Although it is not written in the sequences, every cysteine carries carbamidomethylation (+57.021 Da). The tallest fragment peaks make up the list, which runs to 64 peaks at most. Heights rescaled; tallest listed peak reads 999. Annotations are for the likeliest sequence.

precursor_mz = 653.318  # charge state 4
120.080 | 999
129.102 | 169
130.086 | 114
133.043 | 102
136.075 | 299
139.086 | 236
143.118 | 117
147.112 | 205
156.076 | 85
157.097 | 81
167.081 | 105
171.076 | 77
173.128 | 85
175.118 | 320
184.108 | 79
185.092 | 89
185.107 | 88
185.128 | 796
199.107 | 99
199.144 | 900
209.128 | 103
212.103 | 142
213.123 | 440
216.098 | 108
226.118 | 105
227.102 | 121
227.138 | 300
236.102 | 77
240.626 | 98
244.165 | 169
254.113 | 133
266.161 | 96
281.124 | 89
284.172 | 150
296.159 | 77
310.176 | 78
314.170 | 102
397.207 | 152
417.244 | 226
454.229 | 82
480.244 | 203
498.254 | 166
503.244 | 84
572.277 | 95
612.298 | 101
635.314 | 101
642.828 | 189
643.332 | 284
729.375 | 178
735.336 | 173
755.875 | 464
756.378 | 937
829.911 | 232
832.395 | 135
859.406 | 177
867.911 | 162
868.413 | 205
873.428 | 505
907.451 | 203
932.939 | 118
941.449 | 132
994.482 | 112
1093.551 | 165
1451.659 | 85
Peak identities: y1 147.112 | y2 284.172 | y5 572.277 | y6 735.336 | y15^2 867.911 | y16^2 941.449 | b2 227.138 | b3 314.170 | b7 729.375 | b15^2 832.395 | y1-H2O 129.102 | y1-NH3 130.086 | y2-H2O 266.161 | y16-NH3^2 932.939 | b2-H2O 209.128 | b3-H2O 296.159 | b4-H2O 397.207 | b5-H2O 498.254 | b6-H2O 612.298 | a2 199.144 | internal PT 199.107 | internal TN 216.098 | imm. F 120.080 | imm. C(cam) 133.043 | imm. Y 136.075 | y15^2+i 868.413
Peptide: [Delta:H(2)C(2)]-SLSTTNVFACSDRPTVIYSSNHK
Est. probability: 0.35
Observed mass: 2609.243 Da

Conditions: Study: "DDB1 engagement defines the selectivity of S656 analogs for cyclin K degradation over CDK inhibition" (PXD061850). Species of origin: Homo sapiens. The study characterises S656, a molecular glue degrader that drives CRL4-dependent degradation of cyclin K, found in a phenotypic screen of primary acute myeloid leukemia specimens. Whole-proteome mass spectrometry compared OCI-AML5 cells treated for 5 hours with 8 µM S656 or DMSO vehicle in biological triplicate. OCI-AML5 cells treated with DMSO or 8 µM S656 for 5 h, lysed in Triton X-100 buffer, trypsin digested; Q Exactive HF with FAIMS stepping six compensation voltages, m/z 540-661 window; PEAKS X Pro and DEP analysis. Recorded for this sample: strain: OCI-AML5; material: cells. Enzyme: trypsin. MS/MS on Q Exactive HF, fragmentation by HCD.